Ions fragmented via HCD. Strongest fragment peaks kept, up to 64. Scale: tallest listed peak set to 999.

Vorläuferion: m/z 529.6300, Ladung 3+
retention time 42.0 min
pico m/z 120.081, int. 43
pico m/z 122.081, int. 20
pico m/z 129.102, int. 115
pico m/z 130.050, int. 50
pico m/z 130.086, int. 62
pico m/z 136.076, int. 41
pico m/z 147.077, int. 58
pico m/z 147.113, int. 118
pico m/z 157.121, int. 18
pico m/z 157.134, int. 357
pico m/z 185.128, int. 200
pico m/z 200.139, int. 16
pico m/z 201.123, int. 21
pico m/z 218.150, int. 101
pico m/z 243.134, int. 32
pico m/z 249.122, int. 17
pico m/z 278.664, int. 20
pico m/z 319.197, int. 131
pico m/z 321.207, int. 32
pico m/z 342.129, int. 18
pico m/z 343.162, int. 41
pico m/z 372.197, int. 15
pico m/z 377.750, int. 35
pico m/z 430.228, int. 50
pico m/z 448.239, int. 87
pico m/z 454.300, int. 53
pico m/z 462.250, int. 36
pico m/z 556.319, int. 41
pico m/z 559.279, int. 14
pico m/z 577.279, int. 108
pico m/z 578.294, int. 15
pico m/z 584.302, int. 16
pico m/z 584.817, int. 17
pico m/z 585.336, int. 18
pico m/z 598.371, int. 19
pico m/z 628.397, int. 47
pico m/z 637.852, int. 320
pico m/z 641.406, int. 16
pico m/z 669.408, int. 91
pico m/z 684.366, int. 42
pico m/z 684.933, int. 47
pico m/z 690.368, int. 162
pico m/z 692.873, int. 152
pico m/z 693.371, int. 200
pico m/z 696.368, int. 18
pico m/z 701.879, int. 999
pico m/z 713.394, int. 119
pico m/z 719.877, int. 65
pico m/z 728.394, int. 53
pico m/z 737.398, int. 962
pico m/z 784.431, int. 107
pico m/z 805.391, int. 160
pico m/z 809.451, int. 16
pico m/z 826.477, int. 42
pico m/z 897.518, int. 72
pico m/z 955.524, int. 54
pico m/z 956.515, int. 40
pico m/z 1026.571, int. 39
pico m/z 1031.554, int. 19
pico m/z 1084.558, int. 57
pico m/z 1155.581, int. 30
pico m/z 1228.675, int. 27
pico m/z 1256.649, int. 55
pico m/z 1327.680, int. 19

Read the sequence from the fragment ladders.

For precursor m/z 529.6300 and charge 3+: neutral mass 1585.868 Da.

y-ion ladder, read starting at the C-terminus, from H2O plus a proton (19.018):
y1 147.113: +128.095 = K
y2 218.150: +71.037 = A
y3 319.197: +101.047 = T
y4 448.239: +129.042 = E
y5 577.279: +129.040 = E
y6 690.368: +113.089 = L/I
y7 805.391: +115.023 = D
y9 1031.554: +226.163 = maybe L/I + L/I
MH+ - last y ion: 555.32 = an unresolved gap

b ions: N-terminus first, starting mass one proton (1.007):
b 556.319: +555.312 = an unresolved gap
b 897.518: +341.199 = an unresolved gap

Result: <555.312><226.163>DLEETAK, incomplete where a mass is shown. L = Leu or Ile.

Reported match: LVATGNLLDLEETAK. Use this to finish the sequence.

555.312 Da is LVATGN, whose residues add up to 555.302.
226.163 Da is LL, whose residues add up to 226.168.
Peptide mass: 1585.856 Da (calculated).

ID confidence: 85%
Peak labels: 129.102: y(1)-H2O; 130.086: y(1)-NH3; 147.113: y(1); 200.139: y(2)-H2O; 201.123: y(2)-NH3; 218.150: y(2); 319.197: y(3); 430.228: y(4)-H2O; 448.239: y(4); 556.319: b(6); 559.279: y(5)-H2O; 577.279: y(5); 690.368: y(6); 728.394: y(14)-H2O(2+); 737.398: y(14)(2+); 805.391: y(7); 897.518: b(9); 1031.554: y(9)